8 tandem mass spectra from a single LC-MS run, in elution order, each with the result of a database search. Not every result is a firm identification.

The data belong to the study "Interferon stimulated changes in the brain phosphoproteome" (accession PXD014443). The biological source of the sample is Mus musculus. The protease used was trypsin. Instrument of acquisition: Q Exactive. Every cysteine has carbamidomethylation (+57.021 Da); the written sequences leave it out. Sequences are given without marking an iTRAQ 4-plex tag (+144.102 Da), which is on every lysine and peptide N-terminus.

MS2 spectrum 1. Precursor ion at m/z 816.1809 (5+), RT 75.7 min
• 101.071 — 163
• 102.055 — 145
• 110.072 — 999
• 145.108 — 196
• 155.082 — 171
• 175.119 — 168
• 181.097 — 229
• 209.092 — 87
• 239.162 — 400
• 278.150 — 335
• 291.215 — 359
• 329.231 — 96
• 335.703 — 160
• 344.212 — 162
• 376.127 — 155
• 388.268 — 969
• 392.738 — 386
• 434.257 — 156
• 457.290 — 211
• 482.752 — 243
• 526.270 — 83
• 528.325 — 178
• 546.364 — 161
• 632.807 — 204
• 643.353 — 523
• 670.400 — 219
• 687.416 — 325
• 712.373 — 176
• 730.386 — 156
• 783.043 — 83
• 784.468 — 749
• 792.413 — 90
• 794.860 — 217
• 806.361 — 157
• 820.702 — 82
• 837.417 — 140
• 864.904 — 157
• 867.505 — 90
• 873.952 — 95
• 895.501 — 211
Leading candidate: ALQADSPHSSSGMSEVHSPGEHSGQSQGPPT(ph)PPTTPK at M+1
Match confidence: 35%
Competing matches: ALQADSPHSSS(ph)GMSEVHSPGEHSGQSQGPPTPPTTPK at M+1, 15%; ALQADSPHSS(ph)SGMSEVHSPGEHSGQSQGPPTPPTTPK at M+1, 15%; ALQADSPHSSSGMSEVHS(ph)PGEHSGQSQGPPTPPTTPK at M+1, 10%
The fragments leave the site open.
Matched peaks for the first candidate:
* 101.071 = immonium Q
* 102.055 = immonium E
* 110.072 = immonium H
* 145.108 = intact tag
* 155.082 = internal PG
* 291.215 = y1+
* 329.231 = b2+
* 344.212 = y5++
* 376.127 = internal PPT(ph)
* 388.268 = y2+
* 392.738 = y6++
* 434.257 = y7-H3PO4++
* 457.290 = b3+
* 482.752 = b8++
* 526.270 = b9++
* 528.325 = b4+
* 632.807 = b12-H2O++
* 643.353 = b5+
* 687.416 = y5+
* 712.373 = b6-H2O+
* 730.386 = b6+
* 784.468 = y6+
* 806.361 = b15-H2O++
* 820.702 = b23+++
* 864.904 = b16++
* 867.505 = y7-H3PO4+

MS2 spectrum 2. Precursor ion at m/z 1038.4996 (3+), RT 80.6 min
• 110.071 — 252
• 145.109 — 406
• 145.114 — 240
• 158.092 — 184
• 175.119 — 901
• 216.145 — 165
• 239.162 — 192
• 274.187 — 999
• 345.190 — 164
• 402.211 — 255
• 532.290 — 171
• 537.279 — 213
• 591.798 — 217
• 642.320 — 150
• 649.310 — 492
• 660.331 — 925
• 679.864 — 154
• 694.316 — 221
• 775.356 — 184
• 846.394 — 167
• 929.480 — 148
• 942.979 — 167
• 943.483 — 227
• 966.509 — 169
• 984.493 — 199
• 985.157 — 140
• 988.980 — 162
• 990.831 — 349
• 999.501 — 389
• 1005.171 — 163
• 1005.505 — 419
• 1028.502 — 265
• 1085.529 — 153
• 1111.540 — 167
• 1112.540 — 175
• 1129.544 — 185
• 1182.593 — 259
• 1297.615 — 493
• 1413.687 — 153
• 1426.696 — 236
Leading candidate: AEGYEKTDDVSEKTS(ph)LADQEEVR at M+2
Match confidence: 80%
Competing matches: AEGYEKTDDVSEKT(ph)SLADQEEVR at M+2, 20%
The fragments leave the site open.
Species: Mus musculus
Matched peaks for the first candidate:
* 145.109 = intact tag
* 158.092 = y1-NH3+
* 175.119 = y1+
* 216.145 = b1+
* 274.187 = y2+
* 345.190 = b2+
* 402.211 = b3+
* 591.798 = b8++
* 642.320 = y5-H2O+
* 649.310 = b9++
* 660.331 = y5+
* 694.316 = b5+
* 775.356 = y6+
* 846.394 = y7+
* 942.979 = b13++
* 943.483 = b13++ M+1
* 966.509 = b6+
* 984.493 = b14-H2O++
* 1005.171 = precursor-H3PO4+++
* 1005.505 = precursor-H3PO4+++ M+1
* 1028.502 = y9-H3PO4+
* 1129.544 = y10-H3PO4+
* 1182.593 = b8+
* 1297.615 = b9+

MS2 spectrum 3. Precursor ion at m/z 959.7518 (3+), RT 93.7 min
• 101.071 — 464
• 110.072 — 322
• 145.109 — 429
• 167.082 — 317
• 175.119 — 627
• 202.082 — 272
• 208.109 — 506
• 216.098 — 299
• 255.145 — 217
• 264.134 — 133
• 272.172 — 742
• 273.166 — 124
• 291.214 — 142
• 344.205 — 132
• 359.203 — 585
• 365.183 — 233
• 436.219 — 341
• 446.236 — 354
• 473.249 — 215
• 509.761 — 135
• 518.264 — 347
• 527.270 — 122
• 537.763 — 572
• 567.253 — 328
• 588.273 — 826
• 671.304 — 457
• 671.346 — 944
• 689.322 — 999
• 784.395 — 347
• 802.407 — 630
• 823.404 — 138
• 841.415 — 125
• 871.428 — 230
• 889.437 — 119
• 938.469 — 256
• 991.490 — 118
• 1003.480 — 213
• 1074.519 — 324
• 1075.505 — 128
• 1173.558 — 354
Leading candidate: QAEDTISNASSQLSS(ph)PPTS(ph)PQSSPR at M+1
Match confidence: 55%
Competing matches: QAEDTISNASSQLS(ph)SPPTS(ph)PQSSPR at M+1, 20%; QAEDTISNASS(ph)QLSSPPTS(ph)PQSSPR at M+1, 5%; QAEDTISNASSQLSS(ph)PPT(ph)SPQSSPR at M+1, 5%
The fragments leave the site open.
Species: Mus musculus
Matched peaks for the first candidate:
* 101.071 = immonium Q
* 145.109 = intact tag
* 175.119 = y1+
* 202.082 = internal SN
* 216.098 = internal SQ
* 255.145 = y2-NH3+
* 272.172 = y2+
* 273.166 = b1+
* 344.205 = b2+
* 359.203 = y3+
* 446.236 = y4+
* 473.249 = b3+
* 518.264 = y10-H3PO4++
* 567.253 = y10++
* 588.273 = b4+
* 671.346 = y6+
* 689.322 = b5+
* 784.395 = b6-H2O+
* 802.407 = b6+
* 841.415 = y8-H3PO4+
* 871.428 = b7-H2O+
* 889.437 = b7+
* 938.469 = y9-H3PO4+
* 1003.480 = b8+
* 1074.519 = b9+

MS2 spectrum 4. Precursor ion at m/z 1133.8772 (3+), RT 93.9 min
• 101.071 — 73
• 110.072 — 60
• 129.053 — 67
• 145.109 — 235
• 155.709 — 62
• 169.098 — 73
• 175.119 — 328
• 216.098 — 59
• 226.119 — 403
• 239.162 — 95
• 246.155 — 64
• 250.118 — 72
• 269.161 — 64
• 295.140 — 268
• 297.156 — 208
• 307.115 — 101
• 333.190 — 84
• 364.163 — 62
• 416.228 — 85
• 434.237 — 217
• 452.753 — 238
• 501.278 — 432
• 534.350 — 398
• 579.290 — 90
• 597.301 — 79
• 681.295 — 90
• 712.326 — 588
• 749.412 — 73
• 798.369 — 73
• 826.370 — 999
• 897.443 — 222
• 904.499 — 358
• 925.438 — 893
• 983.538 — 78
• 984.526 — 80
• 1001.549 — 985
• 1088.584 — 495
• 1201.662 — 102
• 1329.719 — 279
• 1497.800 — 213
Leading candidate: TSTYDNVPTS(ph)PQSQGNPAGALSPPASDSKR at M+1
Match confidence: 70%
Competing matches: TSTYDNVPTSPQS(ph)QGNPAGALSPPASDSKR at M+1, 15%; TSTYDNVPT(ph)SPQSQGNPAGALSPPASDSKR at M+1, 15%
The fragments leave the site open.
Species: Mus musculus
Matched peaks for the first candidate:
* 101.071 = immonium Q
* 145.109 = intact tag
* 169.098 = internal PA
* 175.119 = y1+
* 216.098 = internal QS
* 226.119 = internal PQ
* 246.155 = b1+
* 297.156 = internal PAGA
* 333.190 = b2+
* 416.228 = b3-H2O+
* 434.237 = b3+
* 452.753 = y7++
* 501.278 = y8++
* 534.350 = y3+
* 579.290 = b4-H2O+
* 597.301 = b4+
* 712.326 = b5+
* 749.412 = y14++
* 826.370 = b6+
* 897.443 = a7+
* 904.499 = y7+
* 925.438 = b7+
* 983.538 = y8-H2O+
* 984.526 = y8-NH3+
* 1001.549 = y8+
* 1088.584 = y9+
* 1201.662 = y10+
* 1329.719 = y12+
* 1497.800 = y14+

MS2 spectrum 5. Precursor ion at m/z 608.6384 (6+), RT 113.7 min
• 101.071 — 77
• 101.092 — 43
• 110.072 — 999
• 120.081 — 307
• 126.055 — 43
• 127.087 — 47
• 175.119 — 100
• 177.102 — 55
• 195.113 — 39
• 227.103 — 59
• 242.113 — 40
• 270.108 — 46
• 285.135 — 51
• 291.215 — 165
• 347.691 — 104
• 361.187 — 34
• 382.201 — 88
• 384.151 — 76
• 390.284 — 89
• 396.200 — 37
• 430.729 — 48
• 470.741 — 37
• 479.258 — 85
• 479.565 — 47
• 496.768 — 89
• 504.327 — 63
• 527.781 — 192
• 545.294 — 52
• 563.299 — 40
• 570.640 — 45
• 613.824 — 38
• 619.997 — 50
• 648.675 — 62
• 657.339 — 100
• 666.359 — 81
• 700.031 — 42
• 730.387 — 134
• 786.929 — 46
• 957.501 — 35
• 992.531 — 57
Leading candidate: TAFGRDSLPELQLHFSPGHSTAPPPS(ph)PHRER at M+1
Match confidence: 85%
Cleavages seen: 10 of 30; Species: Mus musculus; Residues whose order the peaks leave open: T1-L8, E10-L11, F15-S16, P17-G18, H19-S26, P27-E30
Matched peaks:
* 101.071 = immonium Q
* 110.072 = immonium H
* 120.081 = immonium F
* 175.119 = y1+
* 195.113 = internal PP
* 227.103 = internal PE
* 242.113 = internal SPG
* 285.135 = internal HF
* 347.691 = y5++
* 382.201 = y6-H3PO4++
* 430.729 = y7-H3PO4++
* 479.258 = y8-H3PO4++
* 496.768 = b8++
* 527.781 = y9-H3PO4++
* 545.294 = b9++
* 563.299 = y10-H3PO4++
* 570.640 = b14+++
* 613.824 = y11-H3PO4++
* 648.675 = b16+++
* 666.359 = b11++
* 700.031 = b18+++
* 730.387 = b12++
* 786.929 = b13++
* 957.501 = y8-H3PO4+
* 992.531 = b8+

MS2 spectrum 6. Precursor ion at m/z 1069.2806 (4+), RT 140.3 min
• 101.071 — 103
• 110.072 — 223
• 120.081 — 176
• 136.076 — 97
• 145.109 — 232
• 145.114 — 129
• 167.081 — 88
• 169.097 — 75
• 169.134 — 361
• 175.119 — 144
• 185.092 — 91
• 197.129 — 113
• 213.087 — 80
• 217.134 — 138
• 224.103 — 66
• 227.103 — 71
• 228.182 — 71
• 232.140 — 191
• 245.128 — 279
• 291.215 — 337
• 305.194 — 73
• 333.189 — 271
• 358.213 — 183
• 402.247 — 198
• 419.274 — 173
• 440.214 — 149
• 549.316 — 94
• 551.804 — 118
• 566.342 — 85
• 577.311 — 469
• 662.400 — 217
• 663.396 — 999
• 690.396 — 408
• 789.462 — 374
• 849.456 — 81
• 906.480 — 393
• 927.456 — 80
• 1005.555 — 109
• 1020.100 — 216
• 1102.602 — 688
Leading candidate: STPFIVPSS(ph)PTEQGGRKDEPM(ox)DMSVIPVGGEPFQK at M+1
Match confidence: 55%
Competing matches: STPFIVPS(ph)SPTEQGGRKDEPM(ox)DMSVIPVGGEPFQK at M+1, 10%; STPFIVPS(ph)SPTEQGGRKDEPMDM(ox)SVIPVGGEPFQK at M+1, 10%; STPFIVPSSPTEQGGRKDEPM(ox)DMS(ph)VIPVGGEPFQK at M+1, 5%
The fragments leave the site open.
Matched peaks for the first candidate:
* 101.071 = immonium Q
* 120.081 = immonium F
* 145.109 = intact tag
* 167.081 = internal PS-H2O
* 169.134 = internal VP-CO
* 185.092 = internal PS
* 197.129 = internal VP
* 217.134 = internal PF-CO
* 227.103 = internal EP
* 232.140 = b1+
* 245.128 = internal PF
* 291.215 = y1+
* 305.194 = a2+
* 333.189 = b2+
* 358.213 = internal PFI
* 402.247 = a3+
* 419.274 = y2+
* 440.214 = internal PVGGE
* 549.316 = y3-NH3+
* 551.804 = y9++
* 566.342 = y3+
* 577.311 = b4+
* 662.400 = a5+
* 663.396 = y4+
* 690.396 = b5+
* 789.462 = b6+
* 849.456 = y6+
* 906.480 = y7+
* 1005.555 = y8+
* 1102.602 = y9+

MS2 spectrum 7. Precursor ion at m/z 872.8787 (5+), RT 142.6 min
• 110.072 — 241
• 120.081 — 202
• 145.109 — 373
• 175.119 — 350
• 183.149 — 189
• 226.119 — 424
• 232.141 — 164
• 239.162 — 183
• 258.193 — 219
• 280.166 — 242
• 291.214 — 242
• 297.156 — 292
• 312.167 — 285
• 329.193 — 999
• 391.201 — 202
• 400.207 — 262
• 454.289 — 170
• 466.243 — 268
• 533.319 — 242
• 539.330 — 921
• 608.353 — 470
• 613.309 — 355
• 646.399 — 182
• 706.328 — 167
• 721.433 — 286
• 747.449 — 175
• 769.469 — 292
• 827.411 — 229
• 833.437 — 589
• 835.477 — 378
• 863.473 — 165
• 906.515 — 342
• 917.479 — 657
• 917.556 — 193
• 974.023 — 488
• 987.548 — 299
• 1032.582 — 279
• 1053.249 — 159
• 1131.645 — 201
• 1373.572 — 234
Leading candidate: ISHSETLVESRPGQPALPQAVTKPFPVTVANIS(ph)PIPGR at M+1
Match confidence: 85%
Cleavages seen: 10 of 37; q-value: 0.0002; Species: Mus musculus; Residues whose order the peaks leave open: S2-T6, L7-Q14, P15-A16, P18-I32, P34-I35
Matched peaks:
* 110.072 = immonium H
* 120.081 = immonium F
* 145.109 = intact tag
* 175.119 = y1+
* 226.119 = internal QP
* 232.141 = y2+
* 258.193 = b1+
* 297.156 = internal QPA
* 312.167 = y3-NH3+
* 329.193 = y3+
* 391.201 = b6-H2O++
* 400.207 = b6++
* 454.289 = a3+
* 539.330 = y5+
* 608.353 = y6-H3PO4+
* 706.328 = y6+
* 721.433 = y7-H3PO4+
* 769.469 = internal PQAVTK
* 833.437 = b14++
* 835.477 = y8-H3PO4+
* 906.515 = y9-H3PO4+
* 917.479 = b16++
* 974.023 = b17++

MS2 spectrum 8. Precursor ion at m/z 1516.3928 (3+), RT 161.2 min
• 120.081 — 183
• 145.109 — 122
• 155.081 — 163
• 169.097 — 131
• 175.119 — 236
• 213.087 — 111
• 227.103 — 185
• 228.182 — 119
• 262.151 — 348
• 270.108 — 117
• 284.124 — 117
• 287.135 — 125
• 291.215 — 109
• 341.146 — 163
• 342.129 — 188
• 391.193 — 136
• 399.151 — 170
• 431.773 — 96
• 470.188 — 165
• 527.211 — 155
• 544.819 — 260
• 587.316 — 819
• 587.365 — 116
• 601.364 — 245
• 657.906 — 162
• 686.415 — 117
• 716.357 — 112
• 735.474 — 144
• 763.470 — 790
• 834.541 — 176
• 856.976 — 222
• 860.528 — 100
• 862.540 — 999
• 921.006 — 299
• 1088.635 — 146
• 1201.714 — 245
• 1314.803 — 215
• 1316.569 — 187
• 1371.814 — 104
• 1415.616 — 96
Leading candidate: AFQKVPELLGPEDQLVLGPDQPEDEVGESS(ph)EEEPVESR at M+1
Match confidence: 45%
Competing matches: AFQKVPELLGPEDQLVLGPDQPEDEVGES(ph)SEEEPVESR at M+1, 40%
The fragments leave the site open.
Species: Mus musculus
Matched peaks for the first candidate:
* 120.081 = immonium F
* 145.109 = intact tag
* 155.081 = internal GP
* 175.119 = y1+
* 213.087 = internal PD
* 227.103 = internal PE
* 262.151 = y2+
* 270.108 = internal GPD
* 284.124 = internal GPE
* 341.146 = internal PDQ
* 342.129 = internal PED
* 391.193 = y3+
* 399.151 = internal GPED
* 431.773 = b5++
* 470.188 = internal PEDQ
* 544.819 = b7++
* 587.316 = y5+
* 601.364 = b8++
* 657.906 = b9++
* 686.415 = b10++
* 716.357 = y6+
* 735.474 = a4+
* 763.470 = b4+
* 834.541 = a5+
* 856.976 = b13++
* 862.540 = b5+
* 921.006 = b14++
* 1088.635 = b7+
* 1201.714 = b8+
* 1314.803 = b9+
* 1316.569 = y12-H3PO4+
* 1371.814 = b10+
* 1415.616 = y13-H3PO4+